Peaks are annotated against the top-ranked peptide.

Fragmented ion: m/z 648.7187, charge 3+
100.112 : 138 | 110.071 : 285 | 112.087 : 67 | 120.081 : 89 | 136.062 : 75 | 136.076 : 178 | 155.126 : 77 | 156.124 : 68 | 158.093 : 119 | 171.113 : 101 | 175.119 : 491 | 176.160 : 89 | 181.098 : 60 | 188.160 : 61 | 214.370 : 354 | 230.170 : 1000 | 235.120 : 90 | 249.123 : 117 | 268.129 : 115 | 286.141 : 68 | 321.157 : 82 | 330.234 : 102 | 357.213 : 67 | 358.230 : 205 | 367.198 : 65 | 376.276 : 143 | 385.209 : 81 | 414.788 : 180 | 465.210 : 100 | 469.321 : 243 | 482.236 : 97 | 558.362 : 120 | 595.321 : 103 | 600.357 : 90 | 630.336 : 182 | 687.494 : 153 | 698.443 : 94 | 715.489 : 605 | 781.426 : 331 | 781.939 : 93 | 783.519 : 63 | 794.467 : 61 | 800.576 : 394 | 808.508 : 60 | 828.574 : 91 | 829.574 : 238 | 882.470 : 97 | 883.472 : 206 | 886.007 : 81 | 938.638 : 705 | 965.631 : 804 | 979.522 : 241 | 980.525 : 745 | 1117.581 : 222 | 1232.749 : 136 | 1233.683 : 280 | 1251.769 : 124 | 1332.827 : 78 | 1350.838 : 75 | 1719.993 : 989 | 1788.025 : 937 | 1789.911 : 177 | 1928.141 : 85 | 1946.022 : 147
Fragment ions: 175.119: y1 +R, 482.236: y4 +SGY, 595.321: y5 +I, 781.426: y7 +SV, 882.470: y8 +T, 979.522: y9 +P, 358.230: b1 +(tmt)-Q, 715.489: b2 +K(tmt), 828.574: b3 +I, 414.788: b3^2, 965.631: b4 +H, 158.093: y1-NH3, 321.157: y2-NH3, 465.210: y4-NH3, 1232.749: b7-H2O, 330.234: a1, 687.494: a2, 800.576: a3, 268.129: internal-PTS-H2O, 286.141: internal-PTS, 357.213: internal-VISG, 385.209: internal-PTSV, 110.071: imm(H), 112.087: imm(R-NH3), 136.076: imm(Y), 230.170: tag ion
Call: (tmt)-QK(tmt)IHPTSVISGYR
Estimated probability: 99%
Elemental formula: C82[13C]8H148N22[15N]2O23
Calculated mass: 1943.1358 Da
Protein: T-complex protein 1 subunit alpha (TCP1, P17987)
Measured neutral mass: 1943.134 Da
Order taken from the database: S7-V8, S10-Y12

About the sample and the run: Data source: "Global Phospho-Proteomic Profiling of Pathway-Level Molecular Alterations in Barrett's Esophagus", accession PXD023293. The sample originates from Homo sapiens. Experimental condition: material: esophageal biopsy; multiplexed: Barrett's esophagus, paired adjacent normal and non-Barrett's control biopsies. The sample was digested using trypsin. What were the spectra measured on? Q Exactive HF-X. Processing: isotope clusters collapsed and converted to charge 1; other peaks left as measured.